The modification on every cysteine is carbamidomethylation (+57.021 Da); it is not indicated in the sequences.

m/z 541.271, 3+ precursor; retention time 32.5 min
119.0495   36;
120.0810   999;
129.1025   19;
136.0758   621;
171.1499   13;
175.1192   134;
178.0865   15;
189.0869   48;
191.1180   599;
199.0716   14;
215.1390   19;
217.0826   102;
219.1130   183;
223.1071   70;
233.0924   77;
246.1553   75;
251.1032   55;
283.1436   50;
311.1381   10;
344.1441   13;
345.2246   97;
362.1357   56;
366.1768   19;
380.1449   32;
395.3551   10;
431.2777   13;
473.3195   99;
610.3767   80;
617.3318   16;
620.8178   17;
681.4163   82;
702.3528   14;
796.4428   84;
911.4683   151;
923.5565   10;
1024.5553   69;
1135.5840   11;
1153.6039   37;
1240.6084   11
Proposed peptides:
#1 AFYSELDDAHKVAR (very high)
Mods: none | Bond coverage: 12 of 13 | Measured neutral mass: 1620.791 Da | Order not shown by the fragments: A1-F2
Ion assignments:
immonium F	120.08
immonium Y	136.08
y1	175.12
int(SE-CO)	189.09
a2	191.12
int(SE-H2O)	199.07
int(SE)	217.08
b2	219.11
int(YS-CO)	223.11
int(YS-H2O)	233.09
y2	246.16
int(YS)	251.10
int(FY-CO)	283.14
int(FY)	311.14
int(LDD)	344.14
y3	345.22
int(YSE-H2O)	362.14
int(YSE)	380.14
y4	473.32
y5	610.38
y11^2	620.82
y6	681.42
y12^2	702.35
y7	796.44
y8	911.47
y9	1024.56
y10-H2O	1135.58
y10	1153.60

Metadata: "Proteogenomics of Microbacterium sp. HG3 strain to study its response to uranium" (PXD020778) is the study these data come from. Sample from Microbacterium sp. The sample: strain: HG3. Digestion: trypsin. Note that the instrument was Q Exactive HF.